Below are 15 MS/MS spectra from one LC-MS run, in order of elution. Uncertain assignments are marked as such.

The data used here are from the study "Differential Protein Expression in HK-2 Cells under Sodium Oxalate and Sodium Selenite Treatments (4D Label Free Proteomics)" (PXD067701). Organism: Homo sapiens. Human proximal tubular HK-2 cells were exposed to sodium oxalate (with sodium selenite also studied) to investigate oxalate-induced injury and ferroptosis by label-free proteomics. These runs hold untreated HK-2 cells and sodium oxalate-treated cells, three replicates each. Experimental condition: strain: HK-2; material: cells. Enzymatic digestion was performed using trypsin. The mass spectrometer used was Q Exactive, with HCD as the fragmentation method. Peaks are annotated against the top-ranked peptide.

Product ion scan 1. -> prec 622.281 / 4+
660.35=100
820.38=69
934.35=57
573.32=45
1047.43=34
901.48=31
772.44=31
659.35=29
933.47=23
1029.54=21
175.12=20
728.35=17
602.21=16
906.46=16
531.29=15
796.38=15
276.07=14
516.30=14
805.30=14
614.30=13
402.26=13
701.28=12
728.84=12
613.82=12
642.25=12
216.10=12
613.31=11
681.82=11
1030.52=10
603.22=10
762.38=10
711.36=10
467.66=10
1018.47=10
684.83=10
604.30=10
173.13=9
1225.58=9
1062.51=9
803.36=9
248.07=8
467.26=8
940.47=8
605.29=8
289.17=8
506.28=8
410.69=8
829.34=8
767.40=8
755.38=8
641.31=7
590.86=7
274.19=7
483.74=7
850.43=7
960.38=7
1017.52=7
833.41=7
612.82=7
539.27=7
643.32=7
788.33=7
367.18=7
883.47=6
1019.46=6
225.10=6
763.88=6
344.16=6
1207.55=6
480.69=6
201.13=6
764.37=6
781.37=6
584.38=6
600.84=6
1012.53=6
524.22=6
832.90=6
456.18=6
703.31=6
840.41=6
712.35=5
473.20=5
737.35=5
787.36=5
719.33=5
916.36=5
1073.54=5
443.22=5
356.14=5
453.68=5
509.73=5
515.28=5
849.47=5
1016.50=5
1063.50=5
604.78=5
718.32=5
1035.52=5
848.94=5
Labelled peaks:
175.12 → y1
728.35 → y13++
642.25 → b7-H2O
684.83 → y12++
940.47 → y8
641.31 → y11++
960.38 → b11
539.27 → y9++
788.33 → b9
480.69 → b11++
443.22 → y3
Sequence: MGGHGYGGAGDASSGFHGGHFVHMR
Reliability: 90%

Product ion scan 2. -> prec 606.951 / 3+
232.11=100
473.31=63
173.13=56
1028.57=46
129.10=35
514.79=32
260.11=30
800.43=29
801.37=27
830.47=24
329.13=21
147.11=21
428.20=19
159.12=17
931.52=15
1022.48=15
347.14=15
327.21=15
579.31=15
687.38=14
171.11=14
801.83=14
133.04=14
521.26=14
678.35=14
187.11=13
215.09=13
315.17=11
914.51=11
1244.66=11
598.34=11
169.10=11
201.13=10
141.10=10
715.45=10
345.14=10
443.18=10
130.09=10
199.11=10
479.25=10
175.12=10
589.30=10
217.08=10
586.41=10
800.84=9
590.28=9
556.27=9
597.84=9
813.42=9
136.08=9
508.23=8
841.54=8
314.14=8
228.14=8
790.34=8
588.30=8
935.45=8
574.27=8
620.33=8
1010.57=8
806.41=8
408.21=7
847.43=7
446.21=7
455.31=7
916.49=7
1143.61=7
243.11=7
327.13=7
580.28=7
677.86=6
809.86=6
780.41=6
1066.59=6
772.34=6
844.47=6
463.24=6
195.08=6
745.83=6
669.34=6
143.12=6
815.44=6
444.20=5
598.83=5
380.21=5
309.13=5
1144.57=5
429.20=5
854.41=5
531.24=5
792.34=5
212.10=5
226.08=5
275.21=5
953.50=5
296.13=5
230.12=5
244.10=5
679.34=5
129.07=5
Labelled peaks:
173.13 → a2
1022.48 → y8
133.04 → C(cam) immonium
521.26 → y4
201.13 → b2
175.12 → y1
800.84 → y13-H2O++
935.45 → y7
620.33 → y5
806.41 → y6
580.28 → y9++
809.86 → y13++
745.83 → y12++
444.20 → b4
Sequence: TVQDESHSEWVSC[Carbamidomethyl]VR
Reliability: 90%

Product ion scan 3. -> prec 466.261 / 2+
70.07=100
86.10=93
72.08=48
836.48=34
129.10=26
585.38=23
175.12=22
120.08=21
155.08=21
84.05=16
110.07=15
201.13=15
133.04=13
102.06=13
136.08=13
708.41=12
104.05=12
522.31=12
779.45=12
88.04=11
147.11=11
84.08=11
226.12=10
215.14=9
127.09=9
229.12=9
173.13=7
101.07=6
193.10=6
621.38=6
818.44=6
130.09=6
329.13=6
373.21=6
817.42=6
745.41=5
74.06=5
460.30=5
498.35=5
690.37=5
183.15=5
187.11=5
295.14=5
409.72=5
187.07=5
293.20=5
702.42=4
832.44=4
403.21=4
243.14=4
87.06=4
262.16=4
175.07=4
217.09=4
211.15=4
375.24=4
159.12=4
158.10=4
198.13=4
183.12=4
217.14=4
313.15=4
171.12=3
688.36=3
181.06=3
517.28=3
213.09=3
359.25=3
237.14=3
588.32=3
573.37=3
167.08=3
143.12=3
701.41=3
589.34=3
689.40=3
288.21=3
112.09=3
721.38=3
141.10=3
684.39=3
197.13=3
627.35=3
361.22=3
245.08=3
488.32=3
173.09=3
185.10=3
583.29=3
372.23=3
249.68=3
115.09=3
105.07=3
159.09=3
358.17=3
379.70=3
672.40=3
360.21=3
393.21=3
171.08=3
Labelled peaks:
70.07 → P immonium
86.10 → L/I immonium
72.08 → V immonium
585.38 → y5
175.12 → y1
133.04 → C(cam) immonium
329.13 → b3-H2O
373.21 → y6++
745.41 → y6
187.11 → b2
293.20 → y5++
832.44 → y7
262.16 → y2
375.24 → y3
158.10 → y1-NH3
112.09 → R-NH3 immonium
488.32 → y4
Sequence: VSC[Carbamidomethyl]PLLSR
Reliability: 85%

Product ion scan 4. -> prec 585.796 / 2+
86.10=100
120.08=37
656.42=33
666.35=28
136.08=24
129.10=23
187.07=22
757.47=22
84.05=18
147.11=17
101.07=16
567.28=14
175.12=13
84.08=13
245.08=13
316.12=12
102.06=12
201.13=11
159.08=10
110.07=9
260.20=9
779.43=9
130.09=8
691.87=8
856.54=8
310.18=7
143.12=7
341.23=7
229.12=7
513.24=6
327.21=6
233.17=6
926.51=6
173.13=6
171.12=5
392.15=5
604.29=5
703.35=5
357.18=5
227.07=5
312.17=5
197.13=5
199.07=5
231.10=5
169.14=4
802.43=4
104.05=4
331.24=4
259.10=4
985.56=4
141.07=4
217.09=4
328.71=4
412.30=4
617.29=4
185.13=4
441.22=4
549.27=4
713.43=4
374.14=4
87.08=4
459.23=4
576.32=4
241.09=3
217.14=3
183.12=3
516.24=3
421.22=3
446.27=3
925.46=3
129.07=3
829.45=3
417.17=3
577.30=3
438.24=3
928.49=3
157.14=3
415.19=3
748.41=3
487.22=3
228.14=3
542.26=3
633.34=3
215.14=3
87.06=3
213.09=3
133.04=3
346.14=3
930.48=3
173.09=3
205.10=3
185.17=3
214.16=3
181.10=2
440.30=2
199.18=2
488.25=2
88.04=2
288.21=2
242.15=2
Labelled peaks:
86.10 → L/I immonium
120.08 → F immonium
666.35 → y5
136.08 → Y immonium
129.10 → y1-H2O
84.05 → E-H2O immonium
147.11 → y1
101.07 → Q immonium
567.28 → y4
84.08 → K-NH3 immonium
245.08 → b2
102.06 → a1
779.43 → y6
130.09 → y1-NH3
310.18 → y2
926.51 → y7
392.15 → b3
604.29 → b5
357.18 → internal VEQ
227.07 → b2-H2O
217.09 → a2
549.27 → y4-H2O
374.14 → b3-H2O
421.22 → y3-NH3
438.24 → y3
487.22 → b4-H2O
88.04 → D immonium
Sequence: EDFIVEQYK
Reliability: 99%

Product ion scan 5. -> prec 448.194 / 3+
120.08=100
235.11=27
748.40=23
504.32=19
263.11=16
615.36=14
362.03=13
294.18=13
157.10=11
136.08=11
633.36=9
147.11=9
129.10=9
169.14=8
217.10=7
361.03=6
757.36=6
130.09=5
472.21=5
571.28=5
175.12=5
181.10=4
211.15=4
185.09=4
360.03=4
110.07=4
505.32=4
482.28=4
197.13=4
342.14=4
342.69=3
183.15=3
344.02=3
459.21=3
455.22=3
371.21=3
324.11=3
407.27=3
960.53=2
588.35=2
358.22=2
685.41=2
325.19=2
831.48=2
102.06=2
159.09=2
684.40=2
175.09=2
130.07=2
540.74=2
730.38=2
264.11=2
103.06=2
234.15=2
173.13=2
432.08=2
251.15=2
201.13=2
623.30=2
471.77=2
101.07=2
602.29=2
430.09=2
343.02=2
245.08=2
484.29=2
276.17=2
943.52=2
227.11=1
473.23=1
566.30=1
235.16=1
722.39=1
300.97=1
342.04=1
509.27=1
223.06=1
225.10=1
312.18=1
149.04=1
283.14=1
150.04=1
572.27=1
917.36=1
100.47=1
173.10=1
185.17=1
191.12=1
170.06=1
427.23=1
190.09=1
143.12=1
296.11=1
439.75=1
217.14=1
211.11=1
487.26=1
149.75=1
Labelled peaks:
120.08 → F immonium
235.11 → a2
263.11 → b2
136.08 → Y immonium
757.36 → y5
472.21 → y3
571.28 → y4
175.12 → y1
110.07 → H immonium
459.21 → y6++
159.09 → W immonium
540.74 → y7++
312.18 → y2
Sequence: DFYC[Carbamidomethyl]WVC[Carbamidomethyl]HR
Reliability: 80%

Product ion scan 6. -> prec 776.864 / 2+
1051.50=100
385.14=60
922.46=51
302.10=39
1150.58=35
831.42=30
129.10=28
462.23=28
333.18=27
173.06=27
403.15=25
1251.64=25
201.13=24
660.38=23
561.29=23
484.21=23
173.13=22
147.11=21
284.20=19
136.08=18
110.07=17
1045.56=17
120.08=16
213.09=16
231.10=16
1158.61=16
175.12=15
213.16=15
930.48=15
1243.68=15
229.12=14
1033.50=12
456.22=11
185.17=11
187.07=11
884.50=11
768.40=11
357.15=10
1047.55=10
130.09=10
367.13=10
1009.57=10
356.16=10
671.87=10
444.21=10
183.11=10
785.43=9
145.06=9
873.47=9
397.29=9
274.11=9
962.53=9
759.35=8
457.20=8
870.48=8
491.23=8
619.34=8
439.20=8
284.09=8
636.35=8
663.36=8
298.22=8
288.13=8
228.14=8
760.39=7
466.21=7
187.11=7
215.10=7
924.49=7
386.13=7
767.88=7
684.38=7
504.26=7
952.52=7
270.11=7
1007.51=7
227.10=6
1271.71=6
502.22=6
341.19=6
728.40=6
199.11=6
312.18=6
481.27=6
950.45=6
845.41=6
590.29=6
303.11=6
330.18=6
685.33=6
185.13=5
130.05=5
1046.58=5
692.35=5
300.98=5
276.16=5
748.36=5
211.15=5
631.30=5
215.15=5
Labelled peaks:
1051.50 → y9
385.14 → b4-H2O
922.46 → y8
302.10 → b3
1150.58 → y10
129.10 → y1-H2O
462.23 → y4
333.18 → y3
173.06 → b2
403.15 → b4
1251.64 → y11
561.29 → y5
484.21 → b5-H2O
147.11 → y1
120.08 → F immonium
1033.50 → y9-H2O
130.09 → y1-NH3
444.21 → y4-H2O
145.06 → a2
274.11 → a3
284.09 → b3-H2O
502.22 → b5
276.16 → y2
Sequence: DGETVEFDVVEGEK
Reliability: 99%

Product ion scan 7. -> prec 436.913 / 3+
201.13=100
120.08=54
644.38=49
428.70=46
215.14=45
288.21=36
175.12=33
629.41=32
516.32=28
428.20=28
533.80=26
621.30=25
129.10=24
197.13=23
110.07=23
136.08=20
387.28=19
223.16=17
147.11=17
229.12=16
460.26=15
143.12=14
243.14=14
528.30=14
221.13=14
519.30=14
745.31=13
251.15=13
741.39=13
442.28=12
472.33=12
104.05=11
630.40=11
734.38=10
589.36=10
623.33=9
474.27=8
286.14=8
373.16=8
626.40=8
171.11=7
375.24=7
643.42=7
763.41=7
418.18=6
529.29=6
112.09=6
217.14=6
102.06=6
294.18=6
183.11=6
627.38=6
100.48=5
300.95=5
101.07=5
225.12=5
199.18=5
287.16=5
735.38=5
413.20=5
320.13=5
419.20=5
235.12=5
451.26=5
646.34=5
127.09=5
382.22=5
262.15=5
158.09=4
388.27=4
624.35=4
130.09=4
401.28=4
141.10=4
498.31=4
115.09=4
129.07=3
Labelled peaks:
120.08 → F immonium
215.14 → a2
175.12 → y1
533.80 → y9++
460.26 → y8++
243.14 → b2
528.30 → b4-H2O
519.30 → y5
375.24 → y3
112.09 → R-NH3 immonium
102.06 → a1
225.12 → b2-H2O
451.26 → y8-H2O++
382.22 → y7++
262.15 → y2
158.09 → y1-NH3
Sequence: ELFRPFGSISR
Reliability: 99%

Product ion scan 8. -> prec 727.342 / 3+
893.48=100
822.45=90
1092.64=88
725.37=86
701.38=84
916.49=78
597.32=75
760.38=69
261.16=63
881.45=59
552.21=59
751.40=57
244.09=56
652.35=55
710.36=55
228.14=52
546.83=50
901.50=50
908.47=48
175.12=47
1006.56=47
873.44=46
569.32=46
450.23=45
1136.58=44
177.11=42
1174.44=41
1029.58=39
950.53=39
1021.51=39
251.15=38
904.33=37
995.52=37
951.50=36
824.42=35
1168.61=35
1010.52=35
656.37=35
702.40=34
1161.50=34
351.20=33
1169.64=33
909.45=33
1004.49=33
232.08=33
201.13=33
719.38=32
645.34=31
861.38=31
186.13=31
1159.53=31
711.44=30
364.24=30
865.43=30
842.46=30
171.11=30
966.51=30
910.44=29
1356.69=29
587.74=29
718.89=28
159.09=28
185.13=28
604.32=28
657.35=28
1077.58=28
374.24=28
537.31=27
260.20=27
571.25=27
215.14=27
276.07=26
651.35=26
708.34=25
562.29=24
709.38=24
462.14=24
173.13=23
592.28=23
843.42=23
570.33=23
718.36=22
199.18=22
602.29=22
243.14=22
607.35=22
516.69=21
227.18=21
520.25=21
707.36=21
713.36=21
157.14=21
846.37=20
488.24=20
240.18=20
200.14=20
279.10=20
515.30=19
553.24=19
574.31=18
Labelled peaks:
893.48 → y8
822.45 → y7
261.16 → y2
751.40 → y6
652.35 → y5
1006.56 → y9
1174.44 → b11
232.08 → b2
374.24 → y3
537.31 → y4
462.14 → b4
Sequence: AC[Carbamidomethyl]DDPDTEQAALAAVDYINK
Reliability: 90%

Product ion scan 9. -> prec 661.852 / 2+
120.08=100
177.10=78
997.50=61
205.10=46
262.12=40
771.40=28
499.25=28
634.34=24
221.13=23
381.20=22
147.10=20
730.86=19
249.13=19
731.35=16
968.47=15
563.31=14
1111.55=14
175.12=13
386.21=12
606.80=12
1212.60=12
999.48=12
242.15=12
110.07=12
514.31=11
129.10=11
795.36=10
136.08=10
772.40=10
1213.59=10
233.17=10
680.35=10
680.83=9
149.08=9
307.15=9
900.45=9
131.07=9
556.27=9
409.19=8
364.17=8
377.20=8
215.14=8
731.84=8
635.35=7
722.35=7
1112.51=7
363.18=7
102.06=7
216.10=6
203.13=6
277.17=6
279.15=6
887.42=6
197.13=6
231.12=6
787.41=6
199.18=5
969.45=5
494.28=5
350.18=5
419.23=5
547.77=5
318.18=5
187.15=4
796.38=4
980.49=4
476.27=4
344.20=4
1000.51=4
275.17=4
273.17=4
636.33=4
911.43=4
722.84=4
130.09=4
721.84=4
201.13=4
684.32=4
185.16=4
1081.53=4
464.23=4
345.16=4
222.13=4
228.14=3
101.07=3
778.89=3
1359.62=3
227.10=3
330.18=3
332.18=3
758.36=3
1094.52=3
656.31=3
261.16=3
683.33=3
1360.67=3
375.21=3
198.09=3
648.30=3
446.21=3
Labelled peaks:
120.08 → F immonium
968.47 → y9
242.15 → b3
911.43 → y8
130.09 → y1-NH3
1081.53 → y10
101.07 → a2
683.33 → y6
Sequence: AGLIGDLC[Carbamidomethyl]TAFGK
Reliability: 25%

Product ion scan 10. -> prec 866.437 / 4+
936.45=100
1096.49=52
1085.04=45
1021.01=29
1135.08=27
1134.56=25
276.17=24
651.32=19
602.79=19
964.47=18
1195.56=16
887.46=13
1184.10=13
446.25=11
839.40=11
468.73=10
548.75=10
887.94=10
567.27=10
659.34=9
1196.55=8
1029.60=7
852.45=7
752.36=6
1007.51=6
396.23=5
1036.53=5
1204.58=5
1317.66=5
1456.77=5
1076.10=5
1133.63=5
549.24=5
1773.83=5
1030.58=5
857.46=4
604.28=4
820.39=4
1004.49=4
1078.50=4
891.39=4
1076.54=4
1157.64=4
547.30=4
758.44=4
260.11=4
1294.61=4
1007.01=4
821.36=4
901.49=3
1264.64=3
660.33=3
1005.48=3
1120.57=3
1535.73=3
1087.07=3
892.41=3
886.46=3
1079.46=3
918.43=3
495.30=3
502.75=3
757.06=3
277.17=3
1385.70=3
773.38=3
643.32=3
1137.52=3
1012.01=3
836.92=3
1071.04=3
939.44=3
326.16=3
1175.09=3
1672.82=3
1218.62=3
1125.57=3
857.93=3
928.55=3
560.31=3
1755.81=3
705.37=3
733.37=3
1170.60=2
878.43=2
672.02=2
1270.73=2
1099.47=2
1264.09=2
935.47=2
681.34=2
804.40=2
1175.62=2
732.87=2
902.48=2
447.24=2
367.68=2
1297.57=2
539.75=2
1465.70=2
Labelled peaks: no assignments
Sequence: not identified

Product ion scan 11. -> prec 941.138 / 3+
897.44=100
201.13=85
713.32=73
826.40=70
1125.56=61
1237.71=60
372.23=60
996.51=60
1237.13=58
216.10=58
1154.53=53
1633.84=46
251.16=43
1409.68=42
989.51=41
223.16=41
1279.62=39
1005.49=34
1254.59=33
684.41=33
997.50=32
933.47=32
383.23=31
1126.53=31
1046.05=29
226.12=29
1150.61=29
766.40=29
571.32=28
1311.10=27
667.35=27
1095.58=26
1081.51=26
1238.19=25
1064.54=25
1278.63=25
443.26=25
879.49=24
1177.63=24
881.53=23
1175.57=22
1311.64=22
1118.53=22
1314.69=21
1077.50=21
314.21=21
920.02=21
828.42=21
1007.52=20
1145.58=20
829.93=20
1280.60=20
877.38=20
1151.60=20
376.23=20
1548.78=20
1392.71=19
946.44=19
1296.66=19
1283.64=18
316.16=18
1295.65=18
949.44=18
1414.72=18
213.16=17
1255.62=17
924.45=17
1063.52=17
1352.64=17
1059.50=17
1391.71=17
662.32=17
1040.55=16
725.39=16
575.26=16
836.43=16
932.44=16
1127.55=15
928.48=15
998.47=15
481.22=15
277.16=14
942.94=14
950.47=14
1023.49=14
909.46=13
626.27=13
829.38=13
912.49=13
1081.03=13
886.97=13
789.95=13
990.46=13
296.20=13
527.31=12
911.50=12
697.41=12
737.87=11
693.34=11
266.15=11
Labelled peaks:
201.13 → b2
372.23 → y3
1154.53 → y19++
1254.59 → y21++
684.41 → y6
383.23 → b4-H2O
571.32 → y5
1311.10 → y22++
443.26 → y4
314.21 → b3
829.93 → y14++
946.44 → b16-H2O++
1023.49 → y17++
296.20 → b3-H2O
Sequence: TVLSLFDEEEDKMEDQN[Deamidated]IIQAPQK
Reliability: 65%
Also possible: TVLSLFDEEEDKMEDQ[Deamidated]NIIQAPQK (prob. 15%)

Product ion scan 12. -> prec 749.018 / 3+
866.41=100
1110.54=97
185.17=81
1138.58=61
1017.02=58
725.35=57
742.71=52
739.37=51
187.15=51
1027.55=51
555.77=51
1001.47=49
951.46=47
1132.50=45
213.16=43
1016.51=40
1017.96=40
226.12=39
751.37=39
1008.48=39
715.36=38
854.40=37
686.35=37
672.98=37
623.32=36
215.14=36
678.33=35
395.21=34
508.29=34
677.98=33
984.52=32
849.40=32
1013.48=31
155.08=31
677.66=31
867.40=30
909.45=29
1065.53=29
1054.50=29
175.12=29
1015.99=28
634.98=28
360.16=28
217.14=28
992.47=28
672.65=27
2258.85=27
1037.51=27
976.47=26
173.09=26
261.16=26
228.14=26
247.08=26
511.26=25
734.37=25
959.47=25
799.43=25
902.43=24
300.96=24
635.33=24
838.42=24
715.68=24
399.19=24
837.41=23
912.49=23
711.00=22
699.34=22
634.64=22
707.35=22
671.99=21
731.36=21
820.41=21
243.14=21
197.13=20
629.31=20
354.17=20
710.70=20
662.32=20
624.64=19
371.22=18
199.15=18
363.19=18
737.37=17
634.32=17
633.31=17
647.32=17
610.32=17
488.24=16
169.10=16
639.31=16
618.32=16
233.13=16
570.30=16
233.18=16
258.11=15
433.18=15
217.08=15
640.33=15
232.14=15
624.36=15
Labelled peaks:
866.41 → y7
1110.54 → y9
555.77 → y9++
1001.47 → y17++
226.12 → b3-H2O
751.37 → y6
854.40 → y15-H2O++
623.32 → y5
395.21 → y3
508.29 → y4
849.40 → b8
1013.48 → y8
155.08 → b2-H2O
175.12 → y1
360.16 → internal PFD
992.47 → y17-H2O++
173.09 → b2
734.37 → y6-NH3
633.31 → b6
232.14 → y2
Sequence: ATAFELDTDGNPFDQDIYGR
Reliability: 99%

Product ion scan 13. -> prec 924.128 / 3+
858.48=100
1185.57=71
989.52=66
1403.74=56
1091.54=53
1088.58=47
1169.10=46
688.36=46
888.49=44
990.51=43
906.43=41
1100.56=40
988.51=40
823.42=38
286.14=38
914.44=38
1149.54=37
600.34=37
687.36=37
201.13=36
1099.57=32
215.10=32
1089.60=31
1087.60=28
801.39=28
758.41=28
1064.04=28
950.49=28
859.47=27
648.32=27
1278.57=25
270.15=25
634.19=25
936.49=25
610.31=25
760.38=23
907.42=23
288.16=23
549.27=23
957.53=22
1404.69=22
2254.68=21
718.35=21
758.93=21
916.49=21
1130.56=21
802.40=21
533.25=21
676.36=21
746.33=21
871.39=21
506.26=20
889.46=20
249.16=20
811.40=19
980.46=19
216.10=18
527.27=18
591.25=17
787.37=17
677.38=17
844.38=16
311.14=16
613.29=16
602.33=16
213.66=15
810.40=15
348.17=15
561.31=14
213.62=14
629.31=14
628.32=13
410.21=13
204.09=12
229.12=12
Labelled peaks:
858.48 → y8
914.44 → b9
201.13 → a2
648.32 → y6
871.39 → y16++
561.31 → y5
229.12 → b2
Sequence: VEDLSDAAIISTSTAEC[Carbamidomethyl]M[Oxidation]PISASIDR isolated at M+2
Reliability: 60%

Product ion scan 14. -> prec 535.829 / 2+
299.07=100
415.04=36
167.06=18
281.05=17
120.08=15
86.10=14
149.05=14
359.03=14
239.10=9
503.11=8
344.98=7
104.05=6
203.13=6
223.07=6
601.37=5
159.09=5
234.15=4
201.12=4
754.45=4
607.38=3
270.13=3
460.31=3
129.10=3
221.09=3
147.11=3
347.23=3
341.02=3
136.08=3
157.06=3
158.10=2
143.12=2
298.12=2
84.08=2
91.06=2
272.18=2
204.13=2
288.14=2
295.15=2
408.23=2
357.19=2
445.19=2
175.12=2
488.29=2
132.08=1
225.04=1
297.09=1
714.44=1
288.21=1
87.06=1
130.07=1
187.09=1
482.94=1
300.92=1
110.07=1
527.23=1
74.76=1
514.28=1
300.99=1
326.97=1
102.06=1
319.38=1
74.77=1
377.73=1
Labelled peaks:
86.10 → L/I immonium
601.37 → y5
159.09 → W immonium
143.12 → a2
357.19 → b3
175.12 → y1
488.29 → y4
714.44 → y6
288.21 → y2
102.06 → E immonium
Sequence: GIWILAELR
Reliability: 55%

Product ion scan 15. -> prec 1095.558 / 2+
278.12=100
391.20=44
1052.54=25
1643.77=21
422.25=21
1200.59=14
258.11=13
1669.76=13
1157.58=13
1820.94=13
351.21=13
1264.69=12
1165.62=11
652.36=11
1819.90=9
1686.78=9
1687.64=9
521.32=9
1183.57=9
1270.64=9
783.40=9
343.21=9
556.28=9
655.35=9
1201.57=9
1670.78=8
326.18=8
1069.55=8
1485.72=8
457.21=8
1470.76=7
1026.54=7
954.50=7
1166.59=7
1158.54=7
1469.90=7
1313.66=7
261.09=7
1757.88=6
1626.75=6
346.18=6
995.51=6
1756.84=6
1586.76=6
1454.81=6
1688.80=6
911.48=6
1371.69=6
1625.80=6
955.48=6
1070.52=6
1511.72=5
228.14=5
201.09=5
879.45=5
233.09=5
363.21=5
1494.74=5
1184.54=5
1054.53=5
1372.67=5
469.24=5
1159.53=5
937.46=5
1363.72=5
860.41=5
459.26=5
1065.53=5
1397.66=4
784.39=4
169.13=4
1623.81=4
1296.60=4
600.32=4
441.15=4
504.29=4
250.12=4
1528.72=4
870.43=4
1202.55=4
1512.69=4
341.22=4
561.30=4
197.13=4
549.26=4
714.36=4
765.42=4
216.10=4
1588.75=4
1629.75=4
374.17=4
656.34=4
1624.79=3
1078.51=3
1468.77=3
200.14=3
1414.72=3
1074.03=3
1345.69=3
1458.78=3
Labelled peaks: no assignments
Sequence: no peptide assigned